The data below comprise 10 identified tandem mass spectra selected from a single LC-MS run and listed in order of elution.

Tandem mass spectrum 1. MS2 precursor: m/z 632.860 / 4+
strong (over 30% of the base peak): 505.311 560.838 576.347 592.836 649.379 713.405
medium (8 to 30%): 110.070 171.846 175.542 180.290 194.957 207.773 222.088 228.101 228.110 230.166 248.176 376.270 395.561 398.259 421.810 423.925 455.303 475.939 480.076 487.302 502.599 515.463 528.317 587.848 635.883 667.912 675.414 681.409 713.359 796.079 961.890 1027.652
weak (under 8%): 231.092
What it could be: {"(tmt)-K(tmt)AHLM(ox)EIQVNGGTVAEK(tmt)": "99%"}
Theoretical neutral mass: 2527.4401 Da; Explained intensity: 61%; Residues whose order the peaks leave open: K1-H3, L4-M5, V9-T13
Identified fragments: 110.070 -> H immonium, 230.166 -> intact tag, 376.270 -> y1, 395.561 -> b6³⁺, 398.259 -> b3²⁺, 475.939 -> b8³⁺, 487.302 -> y2-H2O, 505.311 -> y2, 528.317 -> b5²⁺, 576.347 -> y3, 592.836 -> b6²⁺, 649.379 -> b7²⁺, 675.414 -> y4, 713.405 -> b8²⁺

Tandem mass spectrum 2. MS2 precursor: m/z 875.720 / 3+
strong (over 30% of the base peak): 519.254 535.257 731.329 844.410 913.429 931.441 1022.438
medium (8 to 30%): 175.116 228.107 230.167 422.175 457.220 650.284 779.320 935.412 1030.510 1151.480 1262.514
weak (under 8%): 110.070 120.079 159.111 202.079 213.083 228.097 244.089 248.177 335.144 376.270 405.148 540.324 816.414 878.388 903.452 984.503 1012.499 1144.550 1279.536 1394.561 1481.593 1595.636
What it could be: {"(tmt)-SSDPDLSVNSDQESGVEDLSC(cam)R": "99%"}
Theoretical neutral mass: 2624.1711 Da; Explained intensity: 91%; Residues whose order the peaks leave open: S1-D3, P4-D5
Identified fragments: 175.116 -> y1, 202.079 -> internal-NS, 213.083 -> internal-DP, 230.167 -> intact tag, 244.089 -> internal-DQ, 335.144 -> y2, 405.148 -> y3-NH3, 422.175 -> y3, 457.220 -> internal-VEDL, 519.254 -> b3, 535.257 -> y4, 650.284 -> y5, 731.329 -> b5, 779.320 -> y6, 816.414 -> a6, 844.410 -> b6, 878.388 -> y7, 903.452 -> a7, 913.429 -> b7-H2O, 931.441 -> b7, 935.412 -> y8, 1012.499 -> b8-H2O, 1022.438 -> y9, 1030.510 -> b8, 1144.550 -> b9, 1151.480 -> y10, 1262.514 -> y11-NH3, 1279.536 -> y11, 1394.561 -> y12, 1481.593 -> y13, 1595.636 -> y14

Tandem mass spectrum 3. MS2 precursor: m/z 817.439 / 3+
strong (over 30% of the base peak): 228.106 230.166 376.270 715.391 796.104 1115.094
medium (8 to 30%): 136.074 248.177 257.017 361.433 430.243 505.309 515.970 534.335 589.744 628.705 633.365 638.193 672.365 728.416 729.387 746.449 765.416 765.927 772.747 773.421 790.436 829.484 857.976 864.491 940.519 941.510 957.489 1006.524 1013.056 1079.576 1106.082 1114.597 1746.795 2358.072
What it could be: {"(tmt)-AELEGLDK(tmt)DQM(ox)LQEK(tmt)": "99%"}
Theoretical neutral mass: 2449.3343 Da; Explained intensity: 48%; Residues whose order the peaks leave open: A1-E2, L3-E4, L6-D7, K8-D9, Q10-M11
Identified fragments: 230.166 -> intact tag, 376.270 -> y1, 430.243 -> b2, 505.309 -> y2, 633.365 -> y3, 672.365 -> b4, 715.391 -> b9²⁺, 729.387 -> b5, 746.449 -> y4, 796.104 -> precursor-CH4SO³⁺, 829.484 -> y5-CH4SO, 957.489 -> b7

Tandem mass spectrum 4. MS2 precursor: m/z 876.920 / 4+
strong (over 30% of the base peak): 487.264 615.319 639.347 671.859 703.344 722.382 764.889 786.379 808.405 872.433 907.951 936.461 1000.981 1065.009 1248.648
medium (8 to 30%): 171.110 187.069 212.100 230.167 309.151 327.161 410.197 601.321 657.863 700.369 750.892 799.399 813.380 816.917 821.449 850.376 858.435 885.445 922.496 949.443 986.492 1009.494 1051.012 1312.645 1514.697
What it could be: {"(tmt)-AADGPGDRFIIGESQAGEQPTQTVM(ox)PGQVM(ox)R": "99%"}
Theoretical neutral mass: 3503.6976 Da; Explained intensity: 80%; Residues whose order the peaks leave open: A1-D3, G4-D7, R8-I10, P20-T23, P26-R31
Identified fragments: 171.110 -> internal-IG, 187.069 -> internal-AD, 212.100 -> internal-GPG, 230.167 -> intact tag, 309.151 -> internal-QPT-H2O, 327.161 -> internal-QPT, 487.264 -> b3, 615.319 -> b10²⁺, 639.347 -> y6-CH4SO, 671.859 -> b11²⁺, 700.369 -> b12²⁺, 703.344 -> y6, 764.889 -> b13²⁺, 786.379 -> y7-CH4SO, 799.399 -> b14-H2O²⁺, 808.405 -> b14²⁺, 813.380 -> b7, 850.376 -> y7, 872.433 -> b15²⁺, 885.445 -> y8-CH4SO, 907.951 -> b16²⁺, 936.461 -> b17²⁺, 949.443 -> y8, 986.492 -> y9-CH4SO, 1000.981 -> b18²⁺, 1065.009 -> b19²⁺, 1312.645 -> y12-CH4SO

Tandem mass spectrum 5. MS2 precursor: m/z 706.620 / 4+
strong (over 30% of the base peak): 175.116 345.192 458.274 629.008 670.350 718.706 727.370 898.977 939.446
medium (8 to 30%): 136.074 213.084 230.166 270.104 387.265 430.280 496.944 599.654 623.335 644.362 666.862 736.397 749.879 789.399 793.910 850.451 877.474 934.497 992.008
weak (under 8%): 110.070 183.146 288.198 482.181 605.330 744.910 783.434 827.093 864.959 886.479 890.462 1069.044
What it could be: {"(tmt)-DLPDGPDAPIDRQQYLRQEVLR": "99%"}
Theoretical neutral mass: 2822.4878 Da; Explained intensity: 91%; Residues whose order the peaks leave open: P3-D4, P6-D7, P9-D11, Q13-R17, Q18-E19
Identified fragments: 136.074 -> Y immonium, 175.116 -> y1, 213.084 -> internal-PD, 230.166 -> intact tag, 270.104 -> internal-PDG, 288.198 -> y2, 345.192 -> b1, 387.265 -> y3, 430.280 -> a2, 458.274 -> b2, 482.181 -> internal-PDGPD, 496.944 -> y11³⁺, 605.330 -> y14³⁺, 629.008 -> y15³⁺, 644.362 -> y5, 666.862 -> y10²⁺, 670.350 -> b4, 718.706 -> y18³⁺, 727.370 -> b5, 736.397 -> y11-NH3²⁺, 744.910 -> y11²⁺, 783.434 -> y6-NH3, 789.399 -> y20³⁺, 793.910 -> y12-NH3²⁺, 827.093 -> y21³⁺, 850.451 -> y13-NH3²⁺, 898.977 -> y14-NH3²⁺, 934.497 -> y15-NH3²⁺, 939.446 -> b7, 992.008 -> y16-NH3²⁺, 1069.044 -> y18-NH3²⁺

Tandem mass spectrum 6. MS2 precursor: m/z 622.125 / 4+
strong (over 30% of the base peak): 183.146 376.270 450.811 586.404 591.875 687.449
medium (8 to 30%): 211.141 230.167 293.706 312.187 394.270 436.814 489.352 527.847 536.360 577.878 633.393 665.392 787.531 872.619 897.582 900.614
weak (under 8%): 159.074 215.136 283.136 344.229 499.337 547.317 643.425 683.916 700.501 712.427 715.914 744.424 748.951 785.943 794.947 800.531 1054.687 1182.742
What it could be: {"(tmt)-K(tmt)ISLPGQM(ox)TGTPITPLK(tmt)": "99%"}
Theoretical neutral mass: 2484.4958 Da; Explained intensity: 87%; Residues whose order the peaks leave open: K1-I2
Identified fragments: 159.074 -> internal-TG, 183.146 -> internal-LP-CO, 211.141 -> internal-LP, 215.136 -> internal-IT, 230.167 -> intact tag, 283.136 -> internal-PGQ, 293.706 -> y3²⁺, 312.187 -> internal-TPI, 344.229 -> y4²⁺, 376.270 -> y1, 394.270 -> b3²⁺, 450.811 -> b4²⁺, 489.352 -> y2, 499.337 -> b5²⁺, 527.847 -> b6²⁺, 586.404 -> y3, 591.875 -> b7²⁺, 665.392 -> b8²⁺, 687.449 -> y4, 700.501 -> b2, 715.914 -> b9²⁺, 744.424 -> b10²⁺, 785.943 -> b11-H2O²⁺, 787.531 -> b3, 794.947 -> b11²⁺, 800.531 -> y5, 872.619 -> a4, 897.582 -> y6, 900.614 -> b4, 1054.687 -> b6, 1182.742 -> b7

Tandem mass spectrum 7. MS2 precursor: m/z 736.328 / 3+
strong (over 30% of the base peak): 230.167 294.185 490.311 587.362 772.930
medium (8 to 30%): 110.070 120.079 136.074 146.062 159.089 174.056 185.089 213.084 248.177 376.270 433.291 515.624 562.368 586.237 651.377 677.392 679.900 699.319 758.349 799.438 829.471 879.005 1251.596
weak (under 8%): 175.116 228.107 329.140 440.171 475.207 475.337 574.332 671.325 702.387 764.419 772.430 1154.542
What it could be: {"(ac)-MEPSGSEQLYEDPDPGGK(tmt)": "90%"}
Theoretical neutral mass: 2205.9939 Da; Explained intensity: 53%; Residues whose order the peaks leave open: E2-D12
Identified fragments: 136.074 -> Y immonium, 146.062 -> a1, 174.056 -> b1, 185.089 -> internal-PS, 213.084 -> internal-DP, 230.167 -> intact tag, 294.185 -> y4²⁺, 329.140 -> internal-PSGS, 376.270 -> y1, 433.291 -> y2, 490.311 -> y3, 586.237 -> internal-PSGSEQ, 587.362 -> y4, 702.387 -> y5, 799.438 -> y6

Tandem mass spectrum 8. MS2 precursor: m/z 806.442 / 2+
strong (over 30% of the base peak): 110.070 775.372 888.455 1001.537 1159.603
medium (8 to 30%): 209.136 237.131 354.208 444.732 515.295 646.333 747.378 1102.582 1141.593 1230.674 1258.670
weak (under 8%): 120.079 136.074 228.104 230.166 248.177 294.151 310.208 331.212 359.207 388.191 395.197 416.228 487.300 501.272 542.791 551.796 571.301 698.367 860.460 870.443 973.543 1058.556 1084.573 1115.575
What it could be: {"(tmt)-EGVMELLTGVHVV": "99%"}
Theoretical neutral mass: 1610.8905 Da; Explained intensity: 91%; Residues whose order the peaks leave open: none
Identified fragments: 110.070 -> H immonium, 209.136 -> internal-VH-CO, 230.166 -> intact tag, 237.131 -> internal-VH, 294.151 -> internal-GVH, 331.212 -> a1, 354.208 -> y3, 359.207 -> b1, 395.197 -> internal-TGVH, 416.228 -> b2, 487.300 -> a3, 515.295 -> b3, 646.333 -> b4, 698.367 -> b11²⁺, 747.378 -> a5, 775.372 -> b5, 860.460 -> a6, 870.443 -> b6-H2O, 888.455 -> b6, 973.543 -> a7, 1001.537 -> b7, 1084.573 -> b8-H2O, 1102.582 -> b8, 1141.593 -> b9-H2O, 1159.603 -> b9, 1230.674 -> a10, 1258.670 -> b10

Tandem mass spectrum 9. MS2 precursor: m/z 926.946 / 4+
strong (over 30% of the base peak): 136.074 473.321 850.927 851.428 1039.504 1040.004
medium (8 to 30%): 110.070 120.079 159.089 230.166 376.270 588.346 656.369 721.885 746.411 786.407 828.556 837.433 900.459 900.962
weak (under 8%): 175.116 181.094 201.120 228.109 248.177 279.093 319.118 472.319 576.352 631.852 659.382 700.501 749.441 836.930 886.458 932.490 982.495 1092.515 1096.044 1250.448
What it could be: {"(tmt)-LK(tmt)QPPEC(cam)MEEVYDLMYQC(cam)WSADPK(tmt)": "99%"}
Theoretical neutral mass: 3703.8003 Da; Explained intensity: 86%; Residues whose order the peaks leave open: L1-K2, P4-E6, Y12-D13, M15-Q17
Identified fragments: 136.074 -> Y immonium, 159.089 -> W immonium, 230.166 -> intact tag, 279.093 -> internal-YD, 376.270 -> y1, 473.321 -> y2, 576.352 -> b6²⁺, 588.346 -> y3, 656.369 -> b7²⁺, 659.382 -> y4, 700.501 -> b2, 721.885 -> b8²⁺, 746.411 -> y5, 786.407 -> b9²⁺, 828.556 -> b3, 850.927 -> b10²⁺, 851.428 -> b10²⁺ M+1, 900.459 -> b11²⁺, 900.962 -> b11²⁺ M+1, 932.490 -> y6, 1039.504 -> b13²⁺, 1040.004 -> b13²⁺ M+1, 1092.515 -> y7, 1096.044 -> b14²⁺

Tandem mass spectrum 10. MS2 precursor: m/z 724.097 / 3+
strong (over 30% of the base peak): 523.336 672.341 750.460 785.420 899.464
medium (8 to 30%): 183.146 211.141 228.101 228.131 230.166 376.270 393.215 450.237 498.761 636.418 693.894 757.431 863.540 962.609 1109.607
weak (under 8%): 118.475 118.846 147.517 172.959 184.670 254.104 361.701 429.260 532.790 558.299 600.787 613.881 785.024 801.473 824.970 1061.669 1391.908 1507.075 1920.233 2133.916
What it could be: {"(tmt)-AQENLNPLVVLNLFK(tmt)": "99%"}
Theoretical neutral mass: 2169.2927 Da; Explained intensity: 69%; Residues whose order the peaks leave open: A1-Q2, P7-L8
Identified fragments: 183.146 -> internal-PL-CO, 211.141 -> internal-PL, 228.131 -> internal-NL, 230.166 -> intact tag, 376.270 -> y1, 429.260 -> b2, 523.336 -> y2, 558.299 -> b3, 636.418 -> y3, 672.341 -> b4, 750.460 -> y4, 757.431 -> a5, 785.420 -> b5, 863.540 -> y5, 899.464 -> b6, 962.609 -> y6, 1061.669 -> y7, 1109.607 -> b8

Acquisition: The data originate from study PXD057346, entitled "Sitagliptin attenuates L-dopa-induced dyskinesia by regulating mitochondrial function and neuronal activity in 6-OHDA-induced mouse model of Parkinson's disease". This sample is of Mus musculus origin. Conditions of this sample: run type: fraction series; material: striatum; mixed conditions: vehicle + L-dopa and sitagliptin + L-dopa; fraction: fraction 09. The peptides result from digestion with trypsin. The fragmentation method was HCD, and the measurements were made on Orbitrap Exploris 240.